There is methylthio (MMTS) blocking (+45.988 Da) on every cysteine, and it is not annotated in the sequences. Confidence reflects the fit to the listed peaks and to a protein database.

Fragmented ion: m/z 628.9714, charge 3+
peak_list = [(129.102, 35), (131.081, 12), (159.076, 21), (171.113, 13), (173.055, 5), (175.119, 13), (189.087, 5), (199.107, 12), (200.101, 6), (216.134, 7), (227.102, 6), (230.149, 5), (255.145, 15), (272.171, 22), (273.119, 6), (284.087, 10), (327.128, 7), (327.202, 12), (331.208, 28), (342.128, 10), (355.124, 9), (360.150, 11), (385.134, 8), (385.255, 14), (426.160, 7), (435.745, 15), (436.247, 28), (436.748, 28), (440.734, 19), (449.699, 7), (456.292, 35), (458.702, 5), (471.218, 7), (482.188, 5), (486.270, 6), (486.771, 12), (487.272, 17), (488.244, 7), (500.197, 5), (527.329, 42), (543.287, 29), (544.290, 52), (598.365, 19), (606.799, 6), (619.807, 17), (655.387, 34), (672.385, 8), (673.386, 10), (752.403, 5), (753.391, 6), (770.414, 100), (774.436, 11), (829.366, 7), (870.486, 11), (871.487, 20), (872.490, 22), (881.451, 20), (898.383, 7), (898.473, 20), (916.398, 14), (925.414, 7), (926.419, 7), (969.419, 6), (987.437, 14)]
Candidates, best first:
1) TGNSKPEDSAQN(+0.98)GAAALPR (confidence 99%)
Elemental formula: C76H125N25O31
Calculated mass: 1883.8973 Da
Precursor mass error: -2.6 ppm
Order not shown by the fragments: T1-G2, P6-D8
Peak annotations: 131.081 = a2, 159.076 = b2, 173.055 = int(N(+0.98)G), 175.119 = y1, 199.107 = int(PE-CO), 200.101 = int(AQ), 216.134 = int(SK), 227.102 = int(PE), 255.145 = y2-NH3, 272.171 = y2, 273.119 = b3, 327.202 = int(AAAL), 342.128 = int(PED), 360.150 = b4, 385.255 = y3, 449.699 = b9-H2O++, 456.292 = y4, 458.702 = b9++, 471.218 = b5-NH3, 488.244 = b5, 500.197 = int(PEDSA), 527.329 = y5, 598.365 = y6, 655.387 = y7, 753.391 = y8-NH3, 770.414 = y8, 829.366 = b8, 881.451 = y9-NH3, 898.383 = b9-H2O, 898.473 = y9, 916.398 = b9, 969.419 = b10-H2O, 987.437 = b10

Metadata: The sample was prepared from Marchantia polymorpha. enzyme=trypsin. The instrument was Orbitrap Exploris 480, and the fragmentation method was HCD.